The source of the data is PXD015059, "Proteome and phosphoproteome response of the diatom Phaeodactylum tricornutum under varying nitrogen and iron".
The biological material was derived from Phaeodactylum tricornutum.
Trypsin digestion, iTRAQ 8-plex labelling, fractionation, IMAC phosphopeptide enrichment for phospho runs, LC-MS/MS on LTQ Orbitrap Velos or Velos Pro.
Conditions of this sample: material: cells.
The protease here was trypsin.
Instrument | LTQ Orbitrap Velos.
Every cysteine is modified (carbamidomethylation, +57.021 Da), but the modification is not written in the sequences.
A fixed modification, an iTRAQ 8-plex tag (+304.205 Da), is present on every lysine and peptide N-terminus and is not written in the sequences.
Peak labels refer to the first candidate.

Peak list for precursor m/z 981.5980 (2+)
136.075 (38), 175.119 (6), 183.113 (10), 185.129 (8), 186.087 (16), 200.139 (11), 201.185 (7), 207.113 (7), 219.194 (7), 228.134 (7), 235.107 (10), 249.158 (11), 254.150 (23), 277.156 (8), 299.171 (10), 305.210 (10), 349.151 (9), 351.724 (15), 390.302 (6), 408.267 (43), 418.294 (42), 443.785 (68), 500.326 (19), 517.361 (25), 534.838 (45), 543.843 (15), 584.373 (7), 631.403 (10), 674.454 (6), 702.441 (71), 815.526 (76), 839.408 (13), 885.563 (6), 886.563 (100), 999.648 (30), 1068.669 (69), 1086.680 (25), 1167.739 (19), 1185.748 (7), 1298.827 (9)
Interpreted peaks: b7 at 886.563 | b6 at 815.526 | b5 at 702.441 | b9-H2O at 1068.669 | b1 at 418.294 | immonium Y at 136.075 | b8 at 999.648 | b9 at 1086.680 | b2 at 517.361 | b10-H2O at 1167.739 | internal AN at 186.087 | internal NL-CO at 200.139 | tag ion at 305.210 | internal ANL at 299.171 | b4 at 631.403 | internal YA at 235.107 | internal YAN at 349.151 | b11 at 1298.827 | y2-H2O at 185.129 | internal YA-CO at 207.113 | b10 at 1185.748 | internal NL at 228.134 | a1 at 390.302
Candidates, best first: {"IVGGALAISVLYANLLA": "confident"}
Formula: C85[13C]7H156N21[15N]O24
Calculated monoisotopic mass: 1961.1868 Da
Error: -2.7 ppm
Share of listed intensity explained: 66%
Backbone bonds with an ion: 10 of 16
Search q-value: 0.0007
Source protein: Uncharacterized protein (PHATRDRAFT_44919, B7FW41)
Residues: 131-147
Neutral mass: 1961.181 Da